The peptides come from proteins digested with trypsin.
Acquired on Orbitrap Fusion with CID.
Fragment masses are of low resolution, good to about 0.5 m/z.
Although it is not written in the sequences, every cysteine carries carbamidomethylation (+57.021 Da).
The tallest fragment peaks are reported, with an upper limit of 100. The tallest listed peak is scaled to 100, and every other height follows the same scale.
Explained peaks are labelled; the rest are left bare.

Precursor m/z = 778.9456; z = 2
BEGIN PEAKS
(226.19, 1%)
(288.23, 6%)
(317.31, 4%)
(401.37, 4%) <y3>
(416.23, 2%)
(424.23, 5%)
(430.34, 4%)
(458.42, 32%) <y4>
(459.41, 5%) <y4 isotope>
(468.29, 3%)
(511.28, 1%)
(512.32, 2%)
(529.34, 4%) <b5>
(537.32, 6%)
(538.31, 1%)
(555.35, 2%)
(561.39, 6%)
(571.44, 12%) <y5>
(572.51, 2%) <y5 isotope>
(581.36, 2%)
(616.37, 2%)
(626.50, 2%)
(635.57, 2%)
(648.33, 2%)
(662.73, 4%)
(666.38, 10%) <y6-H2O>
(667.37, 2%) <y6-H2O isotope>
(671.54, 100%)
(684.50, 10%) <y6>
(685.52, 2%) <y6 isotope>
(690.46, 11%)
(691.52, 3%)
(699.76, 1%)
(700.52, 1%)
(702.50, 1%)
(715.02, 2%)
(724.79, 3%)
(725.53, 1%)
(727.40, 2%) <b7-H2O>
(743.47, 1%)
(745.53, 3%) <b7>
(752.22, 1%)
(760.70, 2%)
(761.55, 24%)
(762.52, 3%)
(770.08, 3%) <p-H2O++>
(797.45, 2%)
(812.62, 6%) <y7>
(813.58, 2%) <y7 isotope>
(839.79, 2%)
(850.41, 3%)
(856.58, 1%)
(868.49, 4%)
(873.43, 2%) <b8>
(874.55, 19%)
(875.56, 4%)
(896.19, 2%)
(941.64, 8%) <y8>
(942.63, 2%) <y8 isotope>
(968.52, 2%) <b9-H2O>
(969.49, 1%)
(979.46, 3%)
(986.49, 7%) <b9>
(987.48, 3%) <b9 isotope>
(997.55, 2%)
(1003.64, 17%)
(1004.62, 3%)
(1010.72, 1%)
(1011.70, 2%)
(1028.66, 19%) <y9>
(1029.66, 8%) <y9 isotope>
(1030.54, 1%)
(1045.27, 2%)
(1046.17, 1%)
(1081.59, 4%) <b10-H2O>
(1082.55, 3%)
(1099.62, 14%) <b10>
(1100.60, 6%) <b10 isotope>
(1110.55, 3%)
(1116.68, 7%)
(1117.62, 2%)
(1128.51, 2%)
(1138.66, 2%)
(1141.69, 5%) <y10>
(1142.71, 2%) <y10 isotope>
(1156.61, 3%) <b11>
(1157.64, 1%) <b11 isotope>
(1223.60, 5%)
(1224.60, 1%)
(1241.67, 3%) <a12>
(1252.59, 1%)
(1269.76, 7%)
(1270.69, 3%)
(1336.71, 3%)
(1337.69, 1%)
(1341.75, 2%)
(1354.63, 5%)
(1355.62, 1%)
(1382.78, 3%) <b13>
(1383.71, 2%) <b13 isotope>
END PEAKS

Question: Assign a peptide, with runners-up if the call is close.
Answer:
1. SAEQLSEQLLGLLR 0.99

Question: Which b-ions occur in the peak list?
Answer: b5, b7, b8, b9, b10, b11 and b13.

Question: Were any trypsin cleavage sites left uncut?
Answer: None were missed.

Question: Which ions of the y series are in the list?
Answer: y3, y4, y5, y6, y7, y8, y9 and y10.